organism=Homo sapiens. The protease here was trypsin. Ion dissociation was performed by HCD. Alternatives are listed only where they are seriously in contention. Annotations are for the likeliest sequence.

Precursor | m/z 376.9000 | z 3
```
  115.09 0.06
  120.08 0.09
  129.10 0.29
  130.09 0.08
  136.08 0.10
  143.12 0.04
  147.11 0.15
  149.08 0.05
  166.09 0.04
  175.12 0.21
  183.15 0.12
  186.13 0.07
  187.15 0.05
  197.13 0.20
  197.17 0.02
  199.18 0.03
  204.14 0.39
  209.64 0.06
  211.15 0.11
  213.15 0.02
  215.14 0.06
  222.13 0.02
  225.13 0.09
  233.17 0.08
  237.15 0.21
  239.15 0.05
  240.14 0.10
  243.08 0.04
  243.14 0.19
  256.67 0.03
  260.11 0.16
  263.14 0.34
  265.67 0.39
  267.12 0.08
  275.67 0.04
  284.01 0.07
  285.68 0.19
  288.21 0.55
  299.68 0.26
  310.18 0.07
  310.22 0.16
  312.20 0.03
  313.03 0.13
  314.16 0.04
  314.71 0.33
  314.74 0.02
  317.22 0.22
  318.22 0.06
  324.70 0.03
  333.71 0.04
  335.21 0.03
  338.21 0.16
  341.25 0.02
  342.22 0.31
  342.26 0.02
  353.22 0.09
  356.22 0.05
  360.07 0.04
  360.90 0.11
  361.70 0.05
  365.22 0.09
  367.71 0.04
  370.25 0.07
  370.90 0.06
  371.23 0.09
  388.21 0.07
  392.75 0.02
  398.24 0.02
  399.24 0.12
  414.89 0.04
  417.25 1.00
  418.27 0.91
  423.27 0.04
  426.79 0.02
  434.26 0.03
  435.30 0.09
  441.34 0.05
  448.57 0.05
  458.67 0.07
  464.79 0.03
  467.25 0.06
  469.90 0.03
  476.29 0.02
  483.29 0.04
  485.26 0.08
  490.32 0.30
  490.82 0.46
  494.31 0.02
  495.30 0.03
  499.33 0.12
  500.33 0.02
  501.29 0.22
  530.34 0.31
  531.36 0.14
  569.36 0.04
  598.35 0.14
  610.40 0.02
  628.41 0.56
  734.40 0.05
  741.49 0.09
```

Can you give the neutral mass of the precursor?
1127.678 Da, which is the difference m/z − 1.00728 multiplied by 3.

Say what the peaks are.
y1 147.11, y2 204.14, y3 317.22, y4 418.27, y4++ 209.64, y5 531.36, y6 628.41, y6++ 314.71, y7 741.49, y8++ 435.30, y9++ 499.33, b2 260.11, b3 388.21, b4 501.29, b5 598.35, b5++ 299.68, b6++ 356.22, y1-H2O 129.10, y1-NH3 130.09, y2-H2O 186.13, y6-H2O 610.40, y8-NH3++ 426.79, y9-H2O++ 490.32, y9-NH3++ 490.82, b2-NH3 243.08, b9-NH3++ 483.29, precursor-H2O+++ 370.90, precursor-NH3+++ 371.23, internal PIT 312.20, internal QKI 370.25

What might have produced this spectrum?
MQKIPITLGK (confidence 0.99)